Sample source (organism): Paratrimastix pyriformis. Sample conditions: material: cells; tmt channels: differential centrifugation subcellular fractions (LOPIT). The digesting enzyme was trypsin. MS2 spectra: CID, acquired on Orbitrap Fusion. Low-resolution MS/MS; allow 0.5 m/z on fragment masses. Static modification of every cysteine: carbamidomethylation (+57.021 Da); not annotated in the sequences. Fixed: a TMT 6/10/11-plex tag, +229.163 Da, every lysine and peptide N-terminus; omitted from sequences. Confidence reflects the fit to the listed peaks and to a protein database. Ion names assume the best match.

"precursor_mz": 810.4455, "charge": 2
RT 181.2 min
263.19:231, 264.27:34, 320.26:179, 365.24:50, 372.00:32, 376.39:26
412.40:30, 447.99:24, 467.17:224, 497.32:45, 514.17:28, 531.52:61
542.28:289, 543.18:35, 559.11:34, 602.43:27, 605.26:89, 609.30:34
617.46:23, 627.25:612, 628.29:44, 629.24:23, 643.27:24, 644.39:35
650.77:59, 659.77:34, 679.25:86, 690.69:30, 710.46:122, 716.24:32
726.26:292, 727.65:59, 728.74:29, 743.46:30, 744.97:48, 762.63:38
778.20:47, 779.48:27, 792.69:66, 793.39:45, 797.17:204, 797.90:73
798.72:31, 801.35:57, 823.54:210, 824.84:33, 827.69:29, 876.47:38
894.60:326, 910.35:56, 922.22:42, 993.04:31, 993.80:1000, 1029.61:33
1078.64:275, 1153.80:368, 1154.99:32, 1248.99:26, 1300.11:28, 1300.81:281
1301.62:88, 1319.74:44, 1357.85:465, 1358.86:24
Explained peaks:
263.19  y2 +PF
320.26  y3 +G
467.17  y4 +F
627.25  y5 +C
726.26  y6 +V
797.17  y7 +A
910.35  y8 +L
1078.64  y10 +PA
1319.74  y13 +AGL
542.28  b4
710.46  b6 +PA
823.54  b7 +L
894.60  b8 +A
993.80  b9 +V
1153.80  b10 +C
1300.81  b11 +F
1357.85  b12 +G
609.30  y5-H2O
876.47  b8-H2O
543.18  b4 13C
628.29  y5 13C
1154.99  b10 13C
1301.62  b11 13C
1358.86  b12 13C
Call: AAGLPALAVCFGPF - near certain, 99%
Mods: only the fixed ones
Chemical formula: C74[13C]4H119N16[15N]O18S
Theoretical neutral mass: 1618.8744 Da
Backbone bonds with an ion: 9 of 13
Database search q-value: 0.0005
Protein match: Narbonolide/10-deoxymethynolide synthase PikA1 (PAPYR_8948, A0ABQ8U9J5)
Protein positions: 2591-2604
Protein's organism: Paratrimastix pyriformis
Precursor neutral mass: 1618.876 Da
Peptide ends: one end was not made by the enzyme